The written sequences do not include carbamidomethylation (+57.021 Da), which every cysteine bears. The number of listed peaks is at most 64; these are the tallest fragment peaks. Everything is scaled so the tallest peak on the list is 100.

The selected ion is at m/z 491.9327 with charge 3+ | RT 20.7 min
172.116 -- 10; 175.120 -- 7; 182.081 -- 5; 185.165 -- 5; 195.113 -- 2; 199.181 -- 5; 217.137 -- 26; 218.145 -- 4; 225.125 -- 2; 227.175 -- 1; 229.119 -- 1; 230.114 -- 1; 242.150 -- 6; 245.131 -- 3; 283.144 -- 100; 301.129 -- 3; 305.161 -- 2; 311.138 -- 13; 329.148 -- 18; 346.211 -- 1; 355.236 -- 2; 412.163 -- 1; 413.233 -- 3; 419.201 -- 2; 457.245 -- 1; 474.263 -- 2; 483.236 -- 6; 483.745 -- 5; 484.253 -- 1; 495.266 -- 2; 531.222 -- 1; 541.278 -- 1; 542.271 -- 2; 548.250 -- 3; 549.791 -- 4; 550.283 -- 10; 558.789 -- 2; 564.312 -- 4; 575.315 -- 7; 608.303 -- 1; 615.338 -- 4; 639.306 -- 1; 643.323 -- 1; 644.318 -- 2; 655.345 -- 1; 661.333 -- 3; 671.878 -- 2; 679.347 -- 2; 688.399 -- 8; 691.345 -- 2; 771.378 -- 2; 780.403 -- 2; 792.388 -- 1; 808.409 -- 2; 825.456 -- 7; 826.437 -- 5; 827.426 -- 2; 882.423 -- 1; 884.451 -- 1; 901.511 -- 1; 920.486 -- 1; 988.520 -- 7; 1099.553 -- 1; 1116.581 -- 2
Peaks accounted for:
mz,ion
346.211,y3+
474.263,y4+
575.315,y5+
688.399,y6+
825.456,y7+
413.233,y7++
988.520,y8+
1116.581,y9+
558.789,y9++
615.338,y10++
671.878,y11++
245.131,b2+
457.245,y4-NH3+
1099.553,y9-NH3+
549.791,y9-H2O++
550.283,y9-NH3++
655.345,b11-H2O++
217.137,a2+
355.236,internal LIQ
542.271,internal IQYH
Best candidate: MLIQYHLTQQAK
ID confidence: 99%
PTMs: none
Formula: C66H108N18O18S
Monoisotopic mass: 1472.7810 Da
Share of listed intensity explained: 28%
Backbone bonds with an ion: 9 of 11
From protein: A-kinase anchor protein 4 (AKAP4, A0A8U0MUB6)
Protein positions: 541-552
Observed mass: 1472.776 Da
Termini: one end was not made by the enzyme
Order not fixed by the main ion series: Q10-K12

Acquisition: In terms of species, the sample is from Mustela nigripes. Sample details: material: semen (pooled by diet group); method: C18 nanoLC 60 min, Orbitrap Exploris 480, data-dependent acquisition. Peptides were produced with trypsin as the protease.